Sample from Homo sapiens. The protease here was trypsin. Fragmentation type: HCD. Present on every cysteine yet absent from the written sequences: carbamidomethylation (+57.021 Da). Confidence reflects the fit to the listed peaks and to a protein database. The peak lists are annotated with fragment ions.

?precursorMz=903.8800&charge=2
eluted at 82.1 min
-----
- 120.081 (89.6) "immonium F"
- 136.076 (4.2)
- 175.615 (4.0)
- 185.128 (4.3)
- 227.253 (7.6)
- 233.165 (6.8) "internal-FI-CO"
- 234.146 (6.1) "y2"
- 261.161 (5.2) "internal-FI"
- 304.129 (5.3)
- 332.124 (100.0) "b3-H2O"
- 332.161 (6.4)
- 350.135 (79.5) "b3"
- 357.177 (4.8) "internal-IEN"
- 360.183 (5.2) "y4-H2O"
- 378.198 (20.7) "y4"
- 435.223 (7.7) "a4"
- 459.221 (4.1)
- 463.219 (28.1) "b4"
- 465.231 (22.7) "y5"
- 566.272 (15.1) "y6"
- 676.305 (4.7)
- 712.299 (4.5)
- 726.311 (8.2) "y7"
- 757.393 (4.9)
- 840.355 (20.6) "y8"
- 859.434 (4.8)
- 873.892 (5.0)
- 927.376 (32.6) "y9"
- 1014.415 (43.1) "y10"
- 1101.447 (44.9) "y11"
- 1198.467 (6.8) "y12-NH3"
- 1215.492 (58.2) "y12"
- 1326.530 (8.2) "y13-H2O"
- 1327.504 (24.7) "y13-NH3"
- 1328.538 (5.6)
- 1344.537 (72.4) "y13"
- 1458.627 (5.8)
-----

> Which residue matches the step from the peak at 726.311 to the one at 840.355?
Observed difference: 114.044. Matching residue: asparagine (N). Residue mass: 114.043.

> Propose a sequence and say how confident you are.
#1 DSFIENSSSNCTSGSSK, probability 99%

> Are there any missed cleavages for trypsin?
Missed cleavages: none.

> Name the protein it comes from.
Ataxin-2 (ATXN2, Q99700), residues 842 to 858.

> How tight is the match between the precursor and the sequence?
Calc. m/z 903.8760, error +4.5 ppm.

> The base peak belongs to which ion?
The ion b3-H2O gives the peak at m/z 332.124; it corresponds to the first 3 residues (DSF), charge 1+ after loss of water.